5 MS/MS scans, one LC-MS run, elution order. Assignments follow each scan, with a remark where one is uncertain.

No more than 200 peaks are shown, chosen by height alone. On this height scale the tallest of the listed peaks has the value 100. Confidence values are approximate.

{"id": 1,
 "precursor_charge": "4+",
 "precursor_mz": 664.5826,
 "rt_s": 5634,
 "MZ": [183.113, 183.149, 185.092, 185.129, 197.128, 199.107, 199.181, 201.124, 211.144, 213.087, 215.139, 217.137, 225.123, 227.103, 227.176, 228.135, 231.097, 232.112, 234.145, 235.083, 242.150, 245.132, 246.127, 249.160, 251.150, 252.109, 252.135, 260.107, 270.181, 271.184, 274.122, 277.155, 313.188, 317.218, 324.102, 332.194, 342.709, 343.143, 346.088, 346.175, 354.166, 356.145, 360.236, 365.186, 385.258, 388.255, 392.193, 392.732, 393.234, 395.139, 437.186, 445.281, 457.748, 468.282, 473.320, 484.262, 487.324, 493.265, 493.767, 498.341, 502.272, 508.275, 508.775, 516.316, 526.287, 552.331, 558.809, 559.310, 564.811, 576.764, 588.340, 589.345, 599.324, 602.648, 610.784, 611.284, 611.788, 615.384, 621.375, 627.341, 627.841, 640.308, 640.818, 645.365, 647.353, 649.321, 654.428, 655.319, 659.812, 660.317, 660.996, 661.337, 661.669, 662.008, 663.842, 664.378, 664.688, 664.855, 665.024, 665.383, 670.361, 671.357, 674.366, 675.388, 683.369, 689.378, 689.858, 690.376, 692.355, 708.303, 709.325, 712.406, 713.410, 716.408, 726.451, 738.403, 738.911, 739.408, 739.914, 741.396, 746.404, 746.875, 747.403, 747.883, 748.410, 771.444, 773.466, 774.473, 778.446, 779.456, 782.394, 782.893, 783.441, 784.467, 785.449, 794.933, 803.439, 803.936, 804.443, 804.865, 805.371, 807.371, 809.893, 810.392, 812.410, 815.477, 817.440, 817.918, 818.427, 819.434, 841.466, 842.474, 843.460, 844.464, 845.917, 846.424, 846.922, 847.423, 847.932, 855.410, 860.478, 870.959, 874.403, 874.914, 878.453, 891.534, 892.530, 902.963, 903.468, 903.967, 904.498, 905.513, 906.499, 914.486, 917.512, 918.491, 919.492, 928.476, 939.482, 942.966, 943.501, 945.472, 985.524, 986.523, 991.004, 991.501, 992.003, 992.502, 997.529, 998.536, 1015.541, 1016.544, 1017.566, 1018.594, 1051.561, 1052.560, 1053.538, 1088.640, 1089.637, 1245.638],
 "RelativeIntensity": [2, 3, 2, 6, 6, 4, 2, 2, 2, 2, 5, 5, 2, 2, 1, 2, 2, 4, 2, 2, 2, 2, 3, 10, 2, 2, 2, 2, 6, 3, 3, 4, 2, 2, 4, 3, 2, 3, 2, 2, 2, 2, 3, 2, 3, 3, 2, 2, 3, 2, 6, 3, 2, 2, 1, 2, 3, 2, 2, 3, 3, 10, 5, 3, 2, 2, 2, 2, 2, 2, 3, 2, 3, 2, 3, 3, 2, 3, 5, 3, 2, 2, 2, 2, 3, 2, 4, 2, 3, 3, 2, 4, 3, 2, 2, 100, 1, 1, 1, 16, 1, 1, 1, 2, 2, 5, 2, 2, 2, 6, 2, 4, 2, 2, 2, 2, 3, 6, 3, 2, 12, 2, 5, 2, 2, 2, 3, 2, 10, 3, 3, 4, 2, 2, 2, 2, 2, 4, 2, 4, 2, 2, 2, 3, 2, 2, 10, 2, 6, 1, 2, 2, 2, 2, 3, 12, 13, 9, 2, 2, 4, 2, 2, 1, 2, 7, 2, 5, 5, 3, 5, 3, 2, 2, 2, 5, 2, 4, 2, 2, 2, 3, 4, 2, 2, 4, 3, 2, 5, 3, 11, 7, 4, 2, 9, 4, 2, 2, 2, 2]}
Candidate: MIKEPIMAAYC[Carbamidomethyl]VTEPTAGSDVAGIK as its M+3 isotope (confidence 99%)
Formula: C115H190N28O37S3 | Protein: Medium-chain specific acyl-CoA dehydrogenase, mitochondrial (NEMVEDRAFT_v1g125111, A7SNP7)
Labelled peaks: 317.218 -> y_3, 388.255 -> y_4, 487.324 -> y_5, 689.378 -> y_7, 746.404 -> y_8, 817.440 -> y_9, 918.491 -> y_10, 1015.541 -> y_11, 508.275 -> y_11^2+, 1245.638 -> y_13, 245.132 -> b_2, 502.272 -> b_4, 599.324 -> b_5, 712.406 -> b_6, 843.460 -> b_7, 914.486 -> b_8, 457.748 -> b_8^2+, 985.524 -> b_9, 493.265 -> b_9^2+, 997.529 -> y_11-H2O, 484.262 -> b_4-H2O, 810.392 -> b_14-H2O^2+, 217.137 -> a_2, 228.135 -> internal VAG, 242.150 -> internal AGI, 274.122 -> internal MAA, 395.139 -> internal AYC[Carbamidomethyl], 437.186 -> internal MAAY, 468.282 -> internal IKEP, 493.767 -> b_9^2+ 13C, 508.775 -> y_11^2+ 13C, 690.376 -> y_7 13C, 713.410 -> b_6 13C, 747.403 -> y_8 13C, 748.410 -> y_8 13C2, 844.464 -> b_7 13C, 919.492 -> y_10 13C, 986.523 -> b_9 13C, 998.536 -> y_11-H2O 13C, 1016.544 -> y_11 13C

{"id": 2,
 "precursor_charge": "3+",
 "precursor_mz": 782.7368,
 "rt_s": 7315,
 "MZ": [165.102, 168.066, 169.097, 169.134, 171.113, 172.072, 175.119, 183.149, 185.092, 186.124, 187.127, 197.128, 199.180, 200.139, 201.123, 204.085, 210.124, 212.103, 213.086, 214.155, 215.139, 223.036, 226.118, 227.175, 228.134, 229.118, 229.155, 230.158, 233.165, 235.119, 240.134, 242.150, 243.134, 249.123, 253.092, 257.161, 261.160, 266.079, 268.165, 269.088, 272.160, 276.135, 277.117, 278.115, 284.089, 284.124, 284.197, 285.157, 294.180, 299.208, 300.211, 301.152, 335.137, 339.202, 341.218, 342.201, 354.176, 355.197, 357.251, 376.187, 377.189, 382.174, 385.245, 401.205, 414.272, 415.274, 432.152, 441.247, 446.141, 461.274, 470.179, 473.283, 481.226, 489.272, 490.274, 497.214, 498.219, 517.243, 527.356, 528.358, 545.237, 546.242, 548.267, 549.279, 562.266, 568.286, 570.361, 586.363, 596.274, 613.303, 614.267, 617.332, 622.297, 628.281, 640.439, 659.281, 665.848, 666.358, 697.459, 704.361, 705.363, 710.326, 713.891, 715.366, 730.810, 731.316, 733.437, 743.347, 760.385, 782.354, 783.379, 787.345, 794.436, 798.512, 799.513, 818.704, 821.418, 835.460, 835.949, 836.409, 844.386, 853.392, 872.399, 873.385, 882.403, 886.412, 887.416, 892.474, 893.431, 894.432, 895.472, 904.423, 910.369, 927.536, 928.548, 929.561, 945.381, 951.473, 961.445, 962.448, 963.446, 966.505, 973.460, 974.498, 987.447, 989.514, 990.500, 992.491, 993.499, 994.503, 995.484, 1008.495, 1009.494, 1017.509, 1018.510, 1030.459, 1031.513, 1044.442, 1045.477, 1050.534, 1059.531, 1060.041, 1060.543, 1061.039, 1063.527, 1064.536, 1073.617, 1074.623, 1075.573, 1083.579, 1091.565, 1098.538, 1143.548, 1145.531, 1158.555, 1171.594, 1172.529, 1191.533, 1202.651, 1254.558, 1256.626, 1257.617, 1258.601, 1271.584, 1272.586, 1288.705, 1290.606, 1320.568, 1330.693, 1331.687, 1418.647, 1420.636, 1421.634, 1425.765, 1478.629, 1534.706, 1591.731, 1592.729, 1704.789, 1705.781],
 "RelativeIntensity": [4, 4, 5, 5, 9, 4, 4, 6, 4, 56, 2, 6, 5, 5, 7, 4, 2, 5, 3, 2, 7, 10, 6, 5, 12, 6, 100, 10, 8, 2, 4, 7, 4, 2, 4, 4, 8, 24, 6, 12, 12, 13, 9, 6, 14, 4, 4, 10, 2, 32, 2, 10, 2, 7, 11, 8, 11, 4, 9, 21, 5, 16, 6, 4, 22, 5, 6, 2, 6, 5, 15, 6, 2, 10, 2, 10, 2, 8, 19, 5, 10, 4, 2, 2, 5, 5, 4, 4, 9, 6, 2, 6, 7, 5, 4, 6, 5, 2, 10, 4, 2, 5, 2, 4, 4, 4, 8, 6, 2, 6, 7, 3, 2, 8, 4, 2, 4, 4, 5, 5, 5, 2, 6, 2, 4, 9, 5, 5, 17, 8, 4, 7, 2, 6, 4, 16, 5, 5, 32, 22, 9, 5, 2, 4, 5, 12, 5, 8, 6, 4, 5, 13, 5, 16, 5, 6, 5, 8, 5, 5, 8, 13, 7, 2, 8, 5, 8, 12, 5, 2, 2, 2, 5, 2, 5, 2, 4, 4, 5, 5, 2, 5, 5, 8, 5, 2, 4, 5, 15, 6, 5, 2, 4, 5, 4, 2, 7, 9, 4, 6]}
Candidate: GGIGNYNPFHDVFETGIIGKPI as its M+1 isotope (confidence 99%)
Formula: C109H161N27O31 | Protein: Microbial-type PARG catalytic domain-containing protein (NEMVEDRAFT_v1g209524, A7SB20)
Labelled peaks: 229.155 -> y_2, 357.251 -> y_3, 414.272 -> y_4, 527.356 -> y_5, 640.439 -> y_6, 697.459 -> y_7, 798.512 -> y_8, 1074.623 -> y_10, 1288.705 -> y_12, 1425.765 -> y_13, 835.460 -> y_15^2+, 892.474 -> y_16^2+, 1059.531 -> y_19^2+, 228.134 -> b_3, 285.157 -> b_4, 562.266 -> b_6, 1172.529 -> b_11, 1271.584 -> b_12, 1418.647 -> b_13, 1705.781 -> b_16, 853.392 -> b_16^2+, 1050.534 -> y_19-H2O^2+, 210.124 -> b_3-H2O, 382.174 -> b_5-NH3, 545.237 -> b_6-NH3, 659.281 -> b_7-NH3, 1254.558 -> b_12-NH3, 844.386 -> b_16-H2O^2+, 1098.538 -> b_21-H2O^2+, 200.139 -> a_3, 257.161 -> a_4, 272.160 -> internal TGI, 284.197 -> internal GII, 299.208 -> internal IGK, 335.137 -> internal GNY, 341.218 -> internal GIIG, 376.187 -> internal VFE, 385.245 -> internal TGII, 401.205 -> internal ETGI, 497.214 -> internal PFHD, 743.347 -> internal PFHDVF, 230.158 -> y_2 13C, 300.211 -> internal IGK 13C, 377.189 -> internal VFE 13C, 415.274 -> y_4 13C, 498.219 -> internal PFHD 13C, 528.358 -> y_5 13C, 546.242 -> b_6-NH3 13C, 799.513 -> y_8 13C, 1060.041 -> y_19^2+ 13C, 1060.543 -> y_19^2+ 13C2, 1061.039 -> y_19^2+ 13C3, 1272.586 -> b_12 13C

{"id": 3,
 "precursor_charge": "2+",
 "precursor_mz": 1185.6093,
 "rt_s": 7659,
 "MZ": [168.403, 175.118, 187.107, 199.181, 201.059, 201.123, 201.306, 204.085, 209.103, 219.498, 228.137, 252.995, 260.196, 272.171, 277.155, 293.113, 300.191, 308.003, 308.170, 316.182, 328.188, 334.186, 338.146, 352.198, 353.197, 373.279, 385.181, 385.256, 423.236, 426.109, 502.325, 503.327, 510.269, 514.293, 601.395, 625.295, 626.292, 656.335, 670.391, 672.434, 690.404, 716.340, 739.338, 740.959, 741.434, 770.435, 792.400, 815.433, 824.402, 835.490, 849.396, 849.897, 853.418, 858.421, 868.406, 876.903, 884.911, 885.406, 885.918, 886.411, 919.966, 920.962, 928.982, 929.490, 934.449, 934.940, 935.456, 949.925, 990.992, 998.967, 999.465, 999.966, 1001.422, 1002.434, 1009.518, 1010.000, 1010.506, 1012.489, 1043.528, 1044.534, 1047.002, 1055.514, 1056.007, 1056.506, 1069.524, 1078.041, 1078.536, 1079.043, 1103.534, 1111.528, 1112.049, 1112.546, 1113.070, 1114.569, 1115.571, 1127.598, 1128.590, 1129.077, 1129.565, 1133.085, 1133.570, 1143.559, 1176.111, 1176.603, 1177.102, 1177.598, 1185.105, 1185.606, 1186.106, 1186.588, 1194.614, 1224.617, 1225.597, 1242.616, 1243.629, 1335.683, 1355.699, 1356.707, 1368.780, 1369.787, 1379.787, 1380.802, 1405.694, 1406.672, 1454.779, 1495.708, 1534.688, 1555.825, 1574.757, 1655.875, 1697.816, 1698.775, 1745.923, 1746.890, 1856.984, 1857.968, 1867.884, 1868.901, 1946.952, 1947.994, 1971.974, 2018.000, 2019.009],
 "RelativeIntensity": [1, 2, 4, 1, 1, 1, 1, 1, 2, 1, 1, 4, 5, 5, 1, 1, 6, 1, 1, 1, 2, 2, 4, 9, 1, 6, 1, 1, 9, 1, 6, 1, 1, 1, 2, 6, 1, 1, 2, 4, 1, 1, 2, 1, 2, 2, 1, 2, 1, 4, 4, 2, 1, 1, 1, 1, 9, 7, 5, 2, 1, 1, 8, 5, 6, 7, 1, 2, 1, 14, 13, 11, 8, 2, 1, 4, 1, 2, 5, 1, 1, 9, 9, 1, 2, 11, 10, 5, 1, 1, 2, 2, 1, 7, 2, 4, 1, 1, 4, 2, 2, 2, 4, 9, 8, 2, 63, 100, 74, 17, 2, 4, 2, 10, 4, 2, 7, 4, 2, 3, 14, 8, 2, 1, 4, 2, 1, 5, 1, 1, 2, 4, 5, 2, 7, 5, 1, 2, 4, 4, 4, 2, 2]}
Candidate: ITHASDNFDKLYEYAVELIK as its M+1 isotope (confidence 99%)
Formula: C109H165N25O34 | Protein: Probable glutamine--tRNA ligase (NEMVEDRAFT_v1g167786, A7S8N2)
Labelled peaks: 260.196 -> y_2, 373.279 -> y_3, 502.325 -> y_4, 601.395 -> y_5, 672.434 -> y_6, 835.490 -> y_7, 1127.598 -> y_9, 1368.780 -> y_11, 1946.952 -> y_16, 2018.000 -> y_17, 1009.518 -> y_17^2+, 1078.041 -> y_18^2+, 352.198 -> b_3, 423.236 -> b_4, 510.269 -> b_5, 625.295 -> b_6, 739.338 -> b_7, 1001.422 -> b_9, 1242.616 -> b_11, 1405.694 -> b_12, 849.396 -> b_14^2+, 884.911 -> b_15^2+, 1867.884 -> b_16, 934.449 -> b_16^2+, 998.967 -> b_17^2+, 1055.514 -> b_18^2+, 1112.049 -> b_19^2+, 1069.524 -> y_18-NH3^2+, 334.186 -> b_3-H2O, 868.406 -> b_8-H2O, 1111.528 -> b_10-H2O, 1224.617 -> b_11-H2O, 1225.597 -> b_11-NH3, 1047.002 -> b_18-NH3^2+, 1103.534 -> b_19-NH3^2+, 1176.111 -> precursor-H2O^2+, 1176.603 -> precursor-NH3^2+, 1185.105 -> precursor^2+, 209.103 -> internal HA, 277.155 -> internal LY, 293.113 -> internal YE, 503.327 -> y_4 13C, 849.897 -> b_14^2+ 13C, 885.406 -> b_15^2+ 13C, 999.465 -> b_17^2+ 13C, 999.966 -> b_17^2+ 13C2, 1002.434 -> b_9 13C, 1056.007 -> b_18^2+ 13C, 1056.506 -> b_18^2+ 13C2, 1078.536 -> y_18^2+ 13C, 1079.043 -> y_18^2+ 13C2, 1112.546 -> b_19^2+ 13C, 1177.102 -> precursor-NH3^2+ 13C, 1177.598 -> precursor-NH3^2+ 13C2, 1185.606 -> precursor^2+ 13C, 1186.106 -> precursor^2+ 13C2, 1243.629 -> b_11 13C, 1369.787 -> y_11 13C, 1868.901 -> b_16 13C, 2019.009 -> y_17 13C

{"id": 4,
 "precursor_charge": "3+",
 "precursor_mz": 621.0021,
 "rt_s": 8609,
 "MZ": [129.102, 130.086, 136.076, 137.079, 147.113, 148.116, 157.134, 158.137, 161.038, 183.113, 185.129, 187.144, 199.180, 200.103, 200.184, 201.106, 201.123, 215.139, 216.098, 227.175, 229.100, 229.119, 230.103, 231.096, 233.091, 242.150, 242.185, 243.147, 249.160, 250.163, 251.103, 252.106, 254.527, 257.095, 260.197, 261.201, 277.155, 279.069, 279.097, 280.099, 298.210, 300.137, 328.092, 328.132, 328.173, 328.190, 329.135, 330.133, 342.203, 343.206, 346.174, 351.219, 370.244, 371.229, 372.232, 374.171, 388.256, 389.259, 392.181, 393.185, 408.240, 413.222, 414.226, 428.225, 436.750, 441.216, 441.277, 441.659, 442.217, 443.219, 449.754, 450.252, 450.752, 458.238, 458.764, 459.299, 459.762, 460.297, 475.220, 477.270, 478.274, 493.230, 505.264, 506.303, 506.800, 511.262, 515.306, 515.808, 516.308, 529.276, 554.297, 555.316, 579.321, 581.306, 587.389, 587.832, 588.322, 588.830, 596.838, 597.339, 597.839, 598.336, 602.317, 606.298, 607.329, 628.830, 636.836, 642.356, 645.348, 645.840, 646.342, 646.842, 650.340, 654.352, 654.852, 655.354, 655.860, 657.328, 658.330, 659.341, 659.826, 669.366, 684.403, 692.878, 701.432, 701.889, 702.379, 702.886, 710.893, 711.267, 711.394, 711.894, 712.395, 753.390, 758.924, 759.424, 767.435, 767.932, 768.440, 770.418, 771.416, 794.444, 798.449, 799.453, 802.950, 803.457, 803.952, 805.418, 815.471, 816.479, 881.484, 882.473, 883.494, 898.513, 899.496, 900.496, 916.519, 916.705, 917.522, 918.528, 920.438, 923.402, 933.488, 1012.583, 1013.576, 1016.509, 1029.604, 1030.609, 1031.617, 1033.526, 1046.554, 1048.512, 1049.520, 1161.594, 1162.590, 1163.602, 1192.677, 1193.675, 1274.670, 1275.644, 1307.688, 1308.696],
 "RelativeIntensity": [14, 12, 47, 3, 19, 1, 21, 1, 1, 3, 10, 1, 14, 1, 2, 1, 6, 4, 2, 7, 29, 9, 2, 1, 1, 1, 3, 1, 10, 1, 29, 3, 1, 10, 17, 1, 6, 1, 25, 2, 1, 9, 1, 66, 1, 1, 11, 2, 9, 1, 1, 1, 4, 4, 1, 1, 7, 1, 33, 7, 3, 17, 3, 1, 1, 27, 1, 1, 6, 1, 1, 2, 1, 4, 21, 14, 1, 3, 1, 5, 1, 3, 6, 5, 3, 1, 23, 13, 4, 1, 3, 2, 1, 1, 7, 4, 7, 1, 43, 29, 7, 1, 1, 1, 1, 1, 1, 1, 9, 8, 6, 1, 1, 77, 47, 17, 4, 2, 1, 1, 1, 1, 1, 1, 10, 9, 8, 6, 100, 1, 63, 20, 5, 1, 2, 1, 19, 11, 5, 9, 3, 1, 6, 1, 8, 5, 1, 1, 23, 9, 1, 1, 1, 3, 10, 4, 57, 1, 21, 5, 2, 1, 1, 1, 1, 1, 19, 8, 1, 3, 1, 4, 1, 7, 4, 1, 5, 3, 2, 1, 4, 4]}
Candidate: C[Pyro-carbamidomethyl]LALLDYLTNNKAQLK (confidence 75%)
Labelled peaks: 147.113 -> y_1, 260.197 -> y_2, 388.256 -> y_3, 587.389 -> y_5, 701.432 -> y_6, 351.219 -> y_6^2+, 815.471 -> y_7, 408.240 -> y_7^2+, 916.519 -> y_8, 458.764 -> y_8^2+, 1029.604 -> y_9, 515.306 -> y_9^2+, 1192.677 -> y_10, 596.838 -> y_10^2+, 1307.688 -> y_11, 654.352 -> y_11^2+, 710.893 -> y_12^2+, 767.435 -> y_13^2+, 802.950 -> y_14^2+, 257.095 -> b_2, 328.132 -> b_3, 441.216 -> b_4, 554.297 -> b_5, 129.102 -> y_1-H2O, 130.086 -> y_1-NH3, 242.185 -> y_2-H2O, 370.244 -> y_3-H2O, 371.229 -> y_3-NH3, 684.403 -> y_6-NH3, 798.449 -> y_7-NH3, 898.513 -> y_8-H2O, 899.496 -> y_8-NH3, 450.252 -> y_8-NH3^2+, 1012.583 -> y_9-NH3, 506.303 -> y_9-H2O^2+, 587.832 -> y_10-H2O^2+, 588.322 -> y_10-NH3^2+, 645.348 -> y_11-H2O^2+, 645.840 -> y_11-NH3^2+, 701.889 -> y_12-H2O^2+, 702.379 -> y_12-NH3^2+, 758.924 -> y_13-NH3^2+, 794.444 -> y_14-NH3^2+, 229.100 -> a_2, 300.137 -> a_3, 413.222 -> a_4, 157.134 -> internal LA-CO, 185.129 -> internal LA, 187.144 -> internal LT-CO, 199.180 -> internal LL-CO, 200.103 -> internal AQ, 201.123 -> internal LD-CO, 215.139 -> internal LT, 216.098 -> internal TN, 227.175 -> internal LL, 229.119 -> internal LD, 242.150 -> internal QL, 243.147 -> internal NK, 249.160 -> internal YL-CO, 251.103 -> internal DY-CO, 277.155 -> internal YL, 279.097 -> internal DY, 298.210 -> internal LAL, 342.203 -> internal LLD, 392.181 -> internal LDY, 428.225 -> internal NNKA, 458.238 -> internal TNNK, 493.230 -> internal DYLT, 505.264 -> internal LLDY, 136.076 -> immonium Y, 137.079 -> immonium Y 13C, 148.116 -> y_1 13C, 158.137 -> internal LA-CO 13C, 200.184 -> internal LL-CO 13C, 230.103 -> a_2 13C, 250.163 -> internal YL-CO 13C, 252.106 -> internal DY-CO 13C, 261.201 -> y_2 13C, 280.099 -> internal DY 13C, 329.135 -> b_3 13C, 343.206 -> internal LLD 13C, 372.232 -> y_3-NH3 13C, 389.259 -> y_3 13C, 393.185 -> internal LDY 13C, 414.226 -> a_4 13C, 442.217 -> b_4 13C, 443.219 -> b_4 13C2, 450.752 -> y_8-NH3^2+ 13C, 506.800 -> y_9-H2O^2+ 13C, 515.808 -> y_9^2+ 13C, 516.308 -> y_9^2+ 13C2, 597.339 -> y_10^2+ 13C, 597.839 -> y_10^2+ 13C2, 598.336 -> y_10^2+ 13C3, 646.342 -> y_11-NH3^2+ 13C, 646.842 -> y_11-NH3^2+ 13C2, 654.852 -> y_11^2+ 13C, 655.354 -> y_11^2+ 13C2, 655.860 -> y_11^2+ 13C3, 702.886 -> y_12-NH3^2+ 13C, 711.394 -> y_12^2+ 13C, 711.894 -> y_12^2+ 13C2, 712.395 -> y_12^2+ 13C3, 759.424 -> y_13-NH3^2+ 13C, 767.932 -> y_13^2+ 13C, 768.440 -> y_13^2+ 13C2, 799.453 -> y_7-NH3 13C, 803.457 -> y_14^2+ 13C, 803.952 -> y_14^2+ 13C2, 816.479 -> y_7 13C, 900.496 -> y_8-NH3 13C, 917.522 -> y_8 13C, 918.528 -> y_8 13C2, 1030.609 -> y_9 13C, 1031.617 -> y_9 13C2, 1193.675 -> y_10 13C, 1308.696 -> y_11 13C

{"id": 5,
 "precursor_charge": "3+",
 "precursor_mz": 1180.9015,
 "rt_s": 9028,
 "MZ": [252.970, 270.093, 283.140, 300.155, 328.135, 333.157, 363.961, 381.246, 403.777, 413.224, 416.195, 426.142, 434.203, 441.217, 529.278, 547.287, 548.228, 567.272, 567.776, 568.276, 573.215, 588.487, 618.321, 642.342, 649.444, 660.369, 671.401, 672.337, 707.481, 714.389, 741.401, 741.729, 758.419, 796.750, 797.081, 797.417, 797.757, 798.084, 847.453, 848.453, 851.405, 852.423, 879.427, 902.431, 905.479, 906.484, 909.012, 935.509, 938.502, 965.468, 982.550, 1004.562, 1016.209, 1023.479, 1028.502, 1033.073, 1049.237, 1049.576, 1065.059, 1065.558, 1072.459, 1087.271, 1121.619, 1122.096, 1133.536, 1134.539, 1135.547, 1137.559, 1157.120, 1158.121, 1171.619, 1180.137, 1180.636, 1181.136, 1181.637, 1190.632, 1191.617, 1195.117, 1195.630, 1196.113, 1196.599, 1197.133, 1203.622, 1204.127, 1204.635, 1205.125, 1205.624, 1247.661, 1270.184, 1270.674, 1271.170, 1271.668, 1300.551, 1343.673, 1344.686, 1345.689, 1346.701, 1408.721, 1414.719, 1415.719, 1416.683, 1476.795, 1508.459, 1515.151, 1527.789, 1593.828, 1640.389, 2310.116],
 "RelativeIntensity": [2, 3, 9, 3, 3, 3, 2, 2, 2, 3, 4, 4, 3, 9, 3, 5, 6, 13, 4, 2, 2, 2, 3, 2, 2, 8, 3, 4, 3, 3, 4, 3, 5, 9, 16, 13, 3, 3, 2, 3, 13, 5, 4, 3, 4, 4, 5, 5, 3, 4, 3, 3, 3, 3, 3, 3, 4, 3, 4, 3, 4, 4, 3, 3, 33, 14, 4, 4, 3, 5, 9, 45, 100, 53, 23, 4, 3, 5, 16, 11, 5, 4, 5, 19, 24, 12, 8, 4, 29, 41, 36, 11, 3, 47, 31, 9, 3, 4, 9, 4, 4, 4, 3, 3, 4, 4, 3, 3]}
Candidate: NAFTIIAM[Oxidation]C[Carbamidomethyl]DYPYATDFLAPLPANPVNYAC[Carbamidomethyl]K as its M+3 isotope (confidence 85%)
Formula: C161H237N37O47S3
Labelled peaks: 851.405 -> y_7, 1133.536 -> y_10, 567.272 -> y_10^2+, 1343.673 -> y_12, 672.337 -> y_12^2+, 1414.719 -> y_13, 1527.789 -> y_14, 333.157 -> b_3, 434.203 -> b_4, 547.287 -> b_5, 660.369 -> b_6, 416.195 -> b_4-H2O, 529.278 -> b_5-H2O, 714.389 -> b_7-NH3, 283.140 -> internal PAN, 567.776 -> y_10^2+ 13C, 568.276 -> y_10^2+ 13C2, 1134.539 -> y_10 13C, 1135.547 -> y_10 13C2, 1344.686 -> y_12 13C, 1345.689 -> y_12 13C2, 1346.701 -> y_12 13C3, 1415.719 -> y_13 13C

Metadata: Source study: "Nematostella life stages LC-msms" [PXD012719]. Sample: Nematostella vectensis. Protease: trypsin. MS/MS on Q Exactive, fragmentation by HCD.